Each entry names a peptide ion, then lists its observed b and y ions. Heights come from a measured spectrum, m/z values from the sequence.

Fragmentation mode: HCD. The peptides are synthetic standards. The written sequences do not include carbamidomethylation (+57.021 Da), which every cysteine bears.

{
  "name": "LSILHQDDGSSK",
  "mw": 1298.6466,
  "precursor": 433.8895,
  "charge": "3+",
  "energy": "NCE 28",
  "mz": [147.113, 201.123, 234.145, 314.207, 321.177, 368.659, 378.198, 437.188, 461.735, 493.225, 493.731, 550.273, 593.789, 608.252, 736.311, 873.370, 986.454],
  "intensity": [4, 15, 3, 2, 1, 1, 6, 39, 1, 4, 32, 30, 100, 5, 11, 10, 3],
  "ann": ["y1", "b2", "y2", "b3", "y3", "y7++", "y4", "y8++", "b8++", "y5", "y9++", "y10++", "y11++", "y6", "y7", "y8", "y9"]
}

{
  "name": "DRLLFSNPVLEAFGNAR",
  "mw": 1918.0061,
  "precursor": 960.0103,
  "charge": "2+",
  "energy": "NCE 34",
  "mz": [175.119, 246.156, 272.135, 360.199, 385.219, 417.220, 472.253, 498.303, 521.788, 537.291, 564.289, 578.330, 635.326, 642.851, 645.372, 732.404, 764.369, 846.447, 877.453, 902.497, 943.500, 976.521, 1042.568, 1073.574, 1155.652, 1187.617, 1274.649, 1284.695, 1355.732, 1421.717, 1502.800, 1534.801, 1559.822, 1647.885, 1673.865, 1744.902],
  "intensity": [18, 7, 11, 2, 3, 5, 4, 5, 4, 2, 5, 2, 27, 4, 4, 5, 8, 21, 11, 100, 3, 3, 9, 37, 8, 11, 20, 14, 5, 14, 3, 7, 3, 9, 2, 4],
  "ann": ["y1", "y2", "b2", "y3", "b3", "y4", "b8++", "b4", "b9++", "y10++", "y5", "b10++", "y6", "b11++", "b5", "b6", "y7", "b7", "y8", "y16++", "b8", "y9", "b9", "y10", "b10", "y11", "y12", "b11", "b12", "y13", "b13", "y14", "b14", "y15", "b15", "b16"]
}

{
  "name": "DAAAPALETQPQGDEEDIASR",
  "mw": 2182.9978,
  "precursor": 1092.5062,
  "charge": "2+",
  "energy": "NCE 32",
  "mz": [175.119, 187.071, 258.108, 262.151, 329.146, 333.188, 426.198, 446.272, 497.235, 561.299, 608.776, 610.320, 690.342, 739.362, 819.384, 928.437, 934.411, 991.433, 1119.491, 1216.544, 1344.603, 1445.650, 1574.693],
  "intensity": [6, 37, 73, 7, 18, 18, 6, 33, 9, 6, 7, 3, 6, 5, 19, 4, 6, 13, 5, 100, 6, 20, 10],
  "ann": ["y1", "b2", "b3", "y2", "b4", "y3", "b5", "y4", "b6", "y5", "y11++", "b7", "y6", "b8", "y7", "y17++", "y8", "y9", "y10", "y11", "y12", "y13", "y14"]
}

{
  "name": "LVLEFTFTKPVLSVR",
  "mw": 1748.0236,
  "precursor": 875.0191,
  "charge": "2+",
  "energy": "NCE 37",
  "mz": [175.119, 213.160, 274.187, 326.244, 361.219, 399.763, 455.286, 474.303, 523.821, 574.345, 647.880, 670.425, 703.403, 712.401, 768.943, 798.520, 899.567, 1046.636, 1147.683, 1294.752, 1423.794, 1536.878],
  "intensity": [24, 86, 5, 16, 9, 3, 9, 6, 3, 6, 7, 100, 3, 5, 4, 33, 57, 50, 57, 52, 25, 17],
  "ann": ["y1", "b2", "y2", "b3", "y3", "y7++", "b4", "y4", "y9++", "y10++", "y11++", "y6", "b6", "y12++", "y13++", "y7", "y8", "y9", "y10", "y11", "y12", "y13"]
}

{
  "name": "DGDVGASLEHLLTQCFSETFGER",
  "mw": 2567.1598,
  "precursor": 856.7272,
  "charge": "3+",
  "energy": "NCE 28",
  "mz": [173.056, 175.119, 288.083, 361.183, 387.151, 444.173, 508.251, 515.210, 566.740, 609.299, 630.769, 681.293, 718.854, 738.342, 798.870, 825.374, 862.907, 915.920, 927.428, 972.442, 983.970, 1027.486, 1063.005, 1091.515, 1094.511, 1132.473, 1141.050, 1207.595, 1260.531, 1308.643, 1361.579],
  "intensity": [6, 12, 93, 8, 19, 9, 10, 11, 5, 17, 5, 6, 5, 16, 6, 42, 9, 6, 8, 31, 8, 31, 19, 100, 10, 24, 10, 19, 12, 7, 15],
  "ann": ["b2", "y1", "b3", "y3", "b4", "b5", "y4", "b6", "y9++", "y5", "y10++", "y11++", "b14++", "y6", "b15++", "y7", "y14++", "b17++", "y15++", "y8", "y16++", "y17++", "y18++", "y19++", "b11", "y9", "y20++", "b12", "y10", "b13", "y11"]
}

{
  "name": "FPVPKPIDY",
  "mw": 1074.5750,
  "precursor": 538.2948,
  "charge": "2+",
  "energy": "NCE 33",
  "mz": [182.081, 245.128, 285.176, 297.108, 333.702, 344.197, 366.700, 390.244, 410.192, 416.234, 441.250, 447.758, 464.761, 507.245, 569.345, 635.340, 666.397, 732.393, 779.481, 831.461, 894.508, 928.514],
  "intensity": [17, 63, 1, 15, 1, 14, 13, 1, 2, 2, 1, 4, 11, 84, 4, 8, 1, 100, 4, 19, 3, 6],
  "ann": ["y1", "b2", "b5++", "y2", "b6++", "b3", "y6++", "b7++", "y3", "y7++", "b4", "b8++", "y8++", "y4", "b5", "y5", "b6", "y6", "b7", "y7", "b8", "y8"]
}

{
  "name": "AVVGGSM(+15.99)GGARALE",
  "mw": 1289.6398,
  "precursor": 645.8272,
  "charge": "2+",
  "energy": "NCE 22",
  "mz": [148.060, 171.113, 261.145, 270.181, 327.203, 332.182, 384.224, 410.703, 454.219, 471.256, 480.240, 482.729, 488.283, 511.240, 515.759, 559.320, 560.774, 572.301, 610.309, 616.341, 618.292, 673.363, 675.313, 732.334, 803.372, 820.398, 907.430, 959.473, 964.452, 1021.473, 1030.510, 1120.542, 1143.594],
  "intensity": [4, 20, 7, 15, 6, 3, 3, 1, 1, 2, 4, 2, 5, 15, 29, 2, 100, 38, 3, 2, 4, 9, 1, 1, 2, 4, 4, 3, 8, 27, 5, 9, 1],
  "ann": ["y1", "b2", "y2", "b3", "b4", "y3", "b5", "y8++", "y9++", "b6", "b11++", "y10++", "y4", "y11++", "b12++", "y5", "y12++", "b13++", "y13++", "y6", "b7", "y7", "b8", "b9", "b10", "y8", "y9", "b11", "y10", "y11", "b12", "y12", "b13"]
}

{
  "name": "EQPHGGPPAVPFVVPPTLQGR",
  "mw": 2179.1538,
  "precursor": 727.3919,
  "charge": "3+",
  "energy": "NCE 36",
  "mz": [175.119, 384.722, 485.741, 606.263, 671.383, 768.436, 867.505, 871.406, 966.573, 970.474, 1210.694],
  "intensity": [7, 18, 3, 7, 18, 100, 18, 18, 12, 33, 12],
  "ann": ["y1", "y7++", "b10++", "b6", "y6", "y7", "y8", "b9", "y9", "b10", "y11"]
}

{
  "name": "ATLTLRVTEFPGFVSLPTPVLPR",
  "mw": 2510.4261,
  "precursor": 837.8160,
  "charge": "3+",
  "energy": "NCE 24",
  "mz": [175.119, 272.172, 291.192, 385.256, 390.242, 446.784, 566.822, 581.377, 615.348, 643.859, 682.425, 690.406, 717.393, 755.477, 766.927, 779.477, 810.443, 856.525, 866.985, 892.561, 979.594, 985.568, 1132.636, 1286.710, 1433.779, 1619.879, 1732.963],
  "intensity": [1, 3, 2, 1, 11, 3, 2, 6, 2, 8, 2, 5, 18, 2, 10, 100, 8, 3, 2, 5, 18, 12, 29, 3, 3, 1, 3],
  "ann": ["y1", "y2", "y5++", "y3", "y7++", "y8++", "b10++", "y5", "b11++", "b12++", "y6", "y13++", "b13++", "b7", "b14++", "y7", "b15++", "b8", "b16++", "y8", "y9", "b9", "b10", "b12", "b13", "b15", "b16"]
}